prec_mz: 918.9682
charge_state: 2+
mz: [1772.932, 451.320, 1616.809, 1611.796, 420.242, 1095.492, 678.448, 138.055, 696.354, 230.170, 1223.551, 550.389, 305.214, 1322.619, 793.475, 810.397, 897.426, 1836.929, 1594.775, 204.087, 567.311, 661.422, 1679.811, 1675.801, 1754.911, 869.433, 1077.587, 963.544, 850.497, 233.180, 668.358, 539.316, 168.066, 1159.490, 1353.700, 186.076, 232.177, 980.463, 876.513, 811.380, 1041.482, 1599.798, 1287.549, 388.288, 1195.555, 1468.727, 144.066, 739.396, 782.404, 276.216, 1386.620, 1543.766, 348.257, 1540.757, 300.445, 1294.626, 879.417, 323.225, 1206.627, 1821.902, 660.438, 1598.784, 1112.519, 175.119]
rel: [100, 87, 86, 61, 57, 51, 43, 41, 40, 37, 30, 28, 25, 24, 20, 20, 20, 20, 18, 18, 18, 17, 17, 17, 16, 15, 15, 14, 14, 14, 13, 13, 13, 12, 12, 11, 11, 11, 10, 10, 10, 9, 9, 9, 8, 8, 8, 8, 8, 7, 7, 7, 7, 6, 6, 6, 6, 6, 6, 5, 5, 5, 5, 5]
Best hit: [TMTpro]-DFENSM[Oxidation]N[Deamidated]QVK[TMTpro]
Confidence: 99%
Formula: C66[13C]14H127N15[15N]4O27S | Mass error: -0.1 ppm | Bonds covered: 9 of 9 | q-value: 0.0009 | Source protein: Enoyl-CoA delta isomerase 2 (ECI2, O75521) | Position in protein: 42-51 | Neutral mass: 1835.922 Da | Order taken from the database: none
Identified fragments: 451.320 (y_1 +K[TMTpro]); 550.389 (y_2 +V); 678.448 (y_3 +Q); 793.475 (y_4 +N[Deamidated]); 420.242 (b_1 +[TMTpro]-D); 567.311 (b_2 +F); 696.354 (b_3 +E); 810.397 (b_4 +N); 897.426 (b_5 +S); 1159.490 (b_7 +M[Oxidation]N[Deamidated]); 1287.549 (b_8 +Q); 1386.620 (b_9 +V); 660.438 (y_3-H2O); 661.422 (y_3-NH3); 876.513 (y_5-CH4SO); 963.544 (y_6-CH4SO); 1077.587 (y_7-CH4SO); 1206.627 (y_8-CH4SO); 1353.700 (y_9-CH4SO); 879.417 (b_5-H2O); 980.463 (b_6-CH4SO); 1095.492 (b_7-CH4SO); 1223.551 (b_8-CH4SO); 1322.619 (b_9-CH4SO); 539.316 (a_2); 668.358 (a_3); 782.404 (a_4); 869.433 (a_5); 1836.929 (p); 305.214 (tag ion)

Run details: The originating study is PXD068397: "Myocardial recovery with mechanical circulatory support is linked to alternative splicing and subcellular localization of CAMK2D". The biological material was derived from Homo sapiens. Cleaved with trypsin. What were the spectra measured on? Q Exactive HF-X. Multiply charged fragments may be listed at their singly charged m/z, since the data were charge-deconvoluted.